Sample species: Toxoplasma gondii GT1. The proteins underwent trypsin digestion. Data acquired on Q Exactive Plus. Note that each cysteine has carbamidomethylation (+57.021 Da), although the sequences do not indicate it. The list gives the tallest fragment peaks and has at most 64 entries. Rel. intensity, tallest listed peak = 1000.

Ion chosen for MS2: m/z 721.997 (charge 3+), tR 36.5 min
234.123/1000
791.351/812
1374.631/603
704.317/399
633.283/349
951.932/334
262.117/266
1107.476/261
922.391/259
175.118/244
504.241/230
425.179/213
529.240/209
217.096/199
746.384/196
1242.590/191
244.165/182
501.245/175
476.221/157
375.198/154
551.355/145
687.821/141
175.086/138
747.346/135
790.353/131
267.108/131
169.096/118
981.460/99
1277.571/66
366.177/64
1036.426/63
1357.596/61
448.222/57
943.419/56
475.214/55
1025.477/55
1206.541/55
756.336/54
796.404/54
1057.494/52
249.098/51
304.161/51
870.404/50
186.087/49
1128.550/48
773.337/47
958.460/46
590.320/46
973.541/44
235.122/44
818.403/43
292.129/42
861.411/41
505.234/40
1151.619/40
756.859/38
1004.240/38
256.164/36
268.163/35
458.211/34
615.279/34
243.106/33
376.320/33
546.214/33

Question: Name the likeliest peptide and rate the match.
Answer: NFYVEHPAVANMSAEEAER
Confidence: very strong, 99%
Lower-ranked matches: n/a

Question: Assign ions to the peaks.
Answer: 175.12: y1, 304.16: y2, 375.20: y3, 504.24: y4, 633.28: y5, 704.32: y6, 791.35: y7, 922.39: y8, 1036.43: y9, 1107.48: y10, 1206.54: y11, 1277.57: y12, 1374.63: y13, 687.82: y13²⁺, 756.34: y14²⁺, 870.40: y16²⁺, 951.93: y17²⁺, 1025.48: y18²⁺, 262.12: b2, 425.18: b3, 790.35: b6, 1057.49: b9, 1128.55: b10, 1242.59: b11, 615.28: y5-H2O, 1357.60: y13-NH3, 747.35: y14-H2O²⁺, 861.41: y16-H2O²⁺, 943.42: y17-NH3²⁺, 773.34: b6-NH3, 234.12: a2, 169.10: internal-PA, 186.09: internal-AN, 249.10: internal-EH-H2O, 267.11: internal-EH, 268.16: internal-PAV, 366.18: internal-VEH, 529.24: internal-YVEH